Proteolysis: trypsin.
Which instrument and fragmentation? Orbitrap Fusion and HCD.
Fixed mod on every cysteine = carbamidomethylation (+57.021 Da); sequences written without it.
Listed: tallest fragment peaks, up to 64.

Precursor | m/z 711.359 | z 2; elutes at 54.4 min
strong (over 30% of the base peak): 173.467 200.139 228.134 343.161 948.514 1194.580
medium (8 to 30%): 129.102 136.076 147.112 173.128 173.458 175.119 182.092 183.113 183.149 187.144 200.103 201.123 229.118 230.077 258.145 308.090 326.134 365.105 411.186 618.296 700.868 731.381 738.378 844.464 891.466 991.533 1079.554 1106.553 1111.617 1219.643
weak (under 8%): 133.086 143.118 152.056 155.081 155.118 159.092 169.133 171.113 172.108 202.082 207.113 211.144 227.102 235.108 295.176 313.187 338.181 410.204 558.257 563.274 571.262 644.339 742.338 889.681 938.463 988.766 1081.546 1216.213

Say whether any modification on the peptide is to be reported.
No, none to report.

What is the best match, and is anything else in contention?
1. NIDMPISEAIYR (prob. 0.99)

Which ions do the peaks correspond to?
y1: 175.119
y2: 338.181
y6: 738.378
y8: 948.514
y9: 1079.554
y10: 1194.580
b2: 228.134
b3: 343.161
b3-17: 326.134
a2: 200.139
internal IS-28: 173.128
internal IS-18: 183.113
internal PI-28: 183.149
internal IS: 201.123
internal PI: 211.144
internal ID: 229.118
Y immonium: 136.076

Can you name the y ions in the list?
y1, y2, y6, y8, y9 and y10.

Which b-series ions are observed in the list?
b2 and b3.